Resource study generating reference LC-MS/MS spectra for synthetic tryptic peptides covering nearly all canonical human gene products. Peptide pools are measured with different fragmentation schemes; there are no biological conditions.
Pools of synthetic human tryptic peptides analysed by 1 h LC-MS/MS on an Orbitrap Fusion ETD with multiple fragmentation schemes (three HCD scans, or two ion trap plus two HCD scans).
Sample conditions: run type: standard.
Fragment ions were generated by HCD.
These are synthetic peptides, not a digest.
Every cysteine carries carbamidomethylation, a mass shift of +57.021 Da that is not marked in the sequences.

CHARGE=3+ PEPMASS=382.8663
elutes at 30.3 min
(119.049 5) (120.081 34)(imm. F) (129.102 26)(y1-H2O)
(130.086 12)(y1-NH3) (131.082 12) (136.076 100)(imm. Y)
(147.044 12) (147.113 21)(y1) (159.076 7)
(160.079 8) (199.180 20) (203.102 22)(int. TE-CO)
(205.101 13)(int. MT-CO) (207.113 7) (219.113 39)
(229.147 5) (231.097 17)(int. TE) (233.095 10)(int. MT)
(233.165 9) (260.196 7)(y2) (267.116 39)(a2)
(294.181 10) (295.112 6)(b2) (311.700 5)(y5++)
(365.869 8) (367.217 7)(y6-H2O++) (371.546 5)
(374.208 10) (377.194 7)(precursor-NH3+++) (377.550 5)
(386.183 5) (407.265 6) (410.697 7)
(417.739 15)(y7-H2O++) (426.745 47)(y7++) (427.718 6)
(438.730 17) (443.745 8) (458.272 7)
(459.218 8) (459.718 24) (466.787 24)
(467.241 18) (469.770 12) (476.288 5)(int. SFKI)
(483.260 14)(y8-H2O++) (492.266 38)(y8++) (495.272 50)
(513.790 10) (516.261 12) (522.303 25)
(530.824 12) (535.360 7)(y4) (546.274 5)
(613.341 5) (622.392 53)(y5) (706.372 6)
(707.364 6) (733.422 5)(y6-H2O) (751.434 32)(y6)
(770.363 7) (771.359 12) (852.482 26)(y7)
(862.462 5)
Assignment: YMTESFKIK
Conf.: almost certain, 98%
Alternative assignments: n/a
Share of listed intensity explained: 55% | Bonds covered: 7 of 8